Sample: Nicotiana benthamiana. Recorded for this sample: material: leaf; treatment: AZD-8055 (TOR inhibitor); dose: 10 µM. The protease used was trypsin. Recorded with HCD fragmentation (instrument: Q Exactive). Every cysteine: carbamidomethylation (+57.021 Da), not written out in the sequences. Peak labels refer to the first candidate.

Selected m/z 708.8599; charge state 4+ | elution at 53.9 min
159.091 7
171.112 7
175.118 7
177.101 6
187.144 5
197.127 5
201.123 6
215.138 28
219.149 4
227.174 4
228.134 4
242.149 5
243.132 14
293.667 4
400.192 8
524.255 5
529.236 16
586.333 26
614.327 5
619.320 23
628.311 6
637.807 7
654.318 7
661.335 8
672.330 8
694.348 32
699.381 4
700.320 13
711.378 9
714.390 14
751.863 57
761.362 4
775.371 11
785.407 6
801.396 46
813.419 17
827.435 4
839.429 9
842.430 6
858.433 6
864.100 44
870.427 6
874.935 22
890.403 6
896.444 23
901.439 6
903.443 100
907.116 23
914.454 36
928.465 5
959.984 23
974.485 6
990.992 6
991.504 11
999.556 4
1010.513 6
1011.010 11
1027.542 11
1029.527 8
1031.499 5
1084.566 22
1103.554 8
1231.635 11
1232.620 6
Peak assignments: 175.12 y1+ +R, 400.19 y3+ +QD[Dehydrated], 529.24 y4+ +E, 628.31 y5+ +V, 775.37 y6+ +F, 890.40 y7+ +D, 637.81 y10++ +LRD, 694.35 y11++ +L, 751.86 y12++ +D, 801.40 y13++ +V, 874.94 y14++ +F, 903.44 y15++ +G, 959.98 y16++ +L, 1010.51 y17++ +T, 864.10 y22+++, 907.12 y23+++ +E, 243.13 b2+ +LE, 700.32 b6+, 813.42 b7+ +I, 914.45 b8+ +T, 1027.54 b9+ +L, 1084.57 b10+ +G, 1231.64 b11+ +F, 1029.53 b18++, 896.44 b8-H2O+, 827.44 b15-H2O++, 215.14 a2+, 672.33 a6+, 171.11 int. LG, 227.17 int. LL, 1011.01 y17++ M+1
Plausible peptides:
* LEGERDITLGFVDLLRDDFVEQD[Dehydrated]R 0.85
Mods: dehydration on D23
Formula: C124H194N34O42
Precursor mass error: +0.5 ppm
Matched intensity: 72%
Backbone bonds with an ion: 17 of 23